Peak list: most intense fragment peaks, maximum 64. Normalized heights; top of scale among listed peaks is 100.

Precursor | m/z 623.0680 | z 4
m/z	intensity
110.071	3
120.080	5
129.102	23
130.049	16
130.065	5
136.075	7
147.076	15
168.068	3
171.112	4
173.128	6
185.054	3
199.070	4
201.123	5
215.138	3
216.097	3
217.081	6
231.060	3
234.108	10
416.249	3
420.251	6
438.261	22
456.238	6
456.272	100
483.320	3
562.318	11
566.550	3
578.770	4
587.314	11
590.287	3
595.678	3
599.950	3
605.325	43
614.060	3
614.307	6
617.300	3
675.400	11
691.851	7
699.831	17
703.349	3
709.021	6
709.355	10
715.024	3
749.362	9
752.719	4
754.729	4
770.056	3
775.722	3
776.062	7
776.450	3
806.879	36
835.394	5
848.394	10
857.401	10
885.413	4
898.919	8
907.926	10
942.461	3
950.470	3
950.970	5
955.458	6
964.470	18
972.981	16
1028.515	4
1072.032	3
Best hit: DDANVVRDRDLEVDTTLKSLSQ [very high, 99%]
Formula: C102H173N31O41
Calculated mass: 2488.2405 Da
Matched intensity: 38%
Cleavages seen: 12 of 21
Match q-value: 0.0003
Species: Homo sapiens
Peak identities:
m/z 130.049: y1-NH3
m/z 147.076: y1
m/z 216.097: y2-H2O
m/z 217.081: y2-NH3
m/z 231.060: b2
m/z 234.108: y2
m/z 416.249: int KSLS
m/z 562.318: y5
m/z 578.770: b10^2+
m/z 675.400: y6
m/z 699.831: b12^2+
m/z 715.024: b19^3+
m/z 749.362: b13^2+
m/z 752.719: b20^3+
m/z 776.450: y7
m/z 806.879: b14^2+
m/z 848.394: b15-H2O^2+
m/z 857.401: b15^2+
m/z 898.919: b16-H2O^2+
m/z 907.926: b16^2+
m/z 955.458: b17-H2O^2+
m/z 964.470: b17^2+
m/z 1028.515: b18^2+
m/z 1072.032: b19^2+

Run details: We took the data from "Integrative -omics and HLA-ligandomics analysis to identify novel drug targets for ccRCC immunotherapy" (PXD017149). Organism(s): Homo sapiens. Sample conditions: material: tumor tissue; clinical group: clear cell renal cell carcinoma; extract: HLA class II peptides (Tü39 and L243 immunoprecipitation). Protease digestion: not performed. MS/MS on LTQ Orbitrap, fragmentation by HCD.